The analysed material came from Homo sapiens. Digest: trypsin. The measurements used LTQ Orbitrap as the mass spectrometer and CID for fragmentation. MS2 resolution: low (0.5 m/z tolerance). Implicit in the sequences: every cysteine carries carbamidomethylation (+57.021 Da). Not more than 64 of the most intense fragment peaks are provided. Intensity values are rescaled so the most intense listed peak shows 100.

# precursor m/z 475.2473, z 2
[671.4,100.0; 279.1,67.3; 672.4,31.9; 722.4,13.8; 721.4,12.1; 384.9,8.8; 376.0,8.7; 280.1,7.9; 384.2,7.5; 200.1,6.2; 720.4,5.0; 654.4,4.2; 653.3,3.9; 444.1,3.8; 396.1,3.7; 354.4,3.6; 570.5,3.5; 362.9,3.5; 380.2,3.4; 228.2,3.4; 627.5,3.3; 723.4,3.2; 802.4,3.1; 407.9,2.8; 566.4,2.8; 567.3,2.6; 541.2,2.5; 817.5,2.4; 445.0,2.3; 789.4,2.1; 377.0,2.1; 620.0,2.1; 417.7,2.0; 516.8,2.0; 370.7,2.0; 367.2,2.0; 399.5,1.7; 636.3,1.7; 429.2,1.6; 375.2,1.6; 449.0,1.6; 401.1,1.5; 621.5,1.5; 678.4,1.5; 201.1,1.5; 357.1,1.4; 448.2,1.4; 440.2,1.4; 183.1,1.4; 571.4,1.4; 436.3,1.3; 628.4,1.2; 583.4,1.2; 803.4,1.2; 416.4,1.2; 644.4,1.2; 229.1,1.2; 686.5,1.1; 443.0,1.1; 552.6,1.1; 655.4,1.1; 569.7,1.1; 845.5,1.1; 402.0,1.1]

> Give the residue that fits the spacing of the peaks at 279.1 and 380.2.
Spacing 101.1 -> threonine (T), residue mass 101.0.

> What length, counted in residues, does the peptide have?
Peptide length = 7 residues.

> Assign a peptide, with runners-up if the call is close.
NLRWTPY 98%

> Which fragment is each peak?
200.1 a(2), 228.2 b(2), 279.1 y(2), 380.2 y(3), 384.2 b(3), 384.9 b(6) 2+, 566.4 y(4), 570.5 b(4), 571.4 b(4) M+1, 653.3 b(5)-H2O, 654.4 b(5)-NH3, 655.4 b(5)-NH3 M+1, 671.4 b(5), 672.4 b(5) M+1, 722.4 y(5), 723.4 y(5) M+1, 817.5 y(6)-H2O

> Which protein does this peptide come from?
C4b-binding protein alpha chain (C4BPA, P04003), residues 351 to 357.

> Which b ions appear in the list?
b2, b3, b4, b5 and b6.

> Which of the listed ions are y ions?
y2, y3, y4 and y5.